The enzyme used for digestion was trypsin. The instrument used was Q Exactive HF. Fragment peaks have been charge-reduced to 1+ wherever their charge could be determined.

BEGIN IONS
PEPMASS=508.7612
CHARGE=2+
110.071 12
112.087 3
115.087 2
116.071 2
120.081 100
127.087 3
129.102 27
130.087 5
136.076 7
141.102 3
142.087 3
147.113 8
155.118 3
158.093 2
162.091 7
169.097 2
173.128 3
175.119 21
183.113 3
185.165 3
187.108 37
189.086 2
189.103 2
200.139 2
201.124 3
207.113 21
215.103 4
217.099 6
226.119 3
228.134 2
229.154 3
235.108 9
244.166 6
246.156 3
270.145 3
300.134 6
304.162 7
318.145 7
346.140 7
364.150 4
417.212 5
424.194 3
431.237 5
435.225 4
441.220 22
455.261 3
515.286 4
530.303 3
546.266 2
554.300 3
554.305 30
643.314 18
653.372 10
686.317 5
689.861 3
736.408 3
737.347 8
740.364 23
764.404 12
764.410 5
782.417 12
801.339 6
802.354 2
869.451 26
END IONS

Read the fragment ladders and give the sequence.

The precursor ion (m/z 508.7612, charge 2+) has a neutral mass of 1015.508 Da.

y ions read from the C-terminal end; the starting point is water plus a proton (19.018):
y1 175.119: +156.101 = R
y2 304.162: +129.043 = E
y3 441.220: +137.058 = H
y4 554.305: +113.085 = L/I
y5 653.372: +99.067 = V
y6 782.417: +129.045 = a gap consistent with E
y7 869.451: +87.034 = S
Whole peptide (MH+) minus the last y ion: 147.06 = F

b-ion ladder, read starting at the N-terminus, from a single proton (1.007):
b2 235.108: +234.101 = perhaps A + Y, or F + S, or H + P (order unknown)
b3 364.150: +129.042 = a gap consistent with E

Reading, N- to C-terminus: FS<129.042>VLHER (unresolved stretches are given as masses). L is written for L/I.

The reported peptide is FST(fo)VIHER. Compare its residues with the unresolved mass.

129.042 Da is T(fo), whose residues add up to 129.043.
Total: 1015.509 Da calculated, 1015.508 Da from the precursor.

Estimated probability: 90%
Fragment ions: 175.119 = y_1 +R; 304.162 = y_2 +E; 441.220 = y_3 +H; 554.305 = y_4 +I; 653.372 = y_5 +V; 782.417 = y_6 +T(fo); 869.451 = y_7 +S; 435.225 = y_7²⁺; 235.108 = b_2 +FS; 364.150 = b_3 +T(fo); 158.093 = y_1-NH3; 424.194 = y_3-NH3; 764.404 = y_6-H2O; 217.099 = b_2-H2O; 346.140 = b_3-H2O; 207.113 = a_2; 110.071 = imm H; 112.087 = imm R-NH3; 120.081 = imm F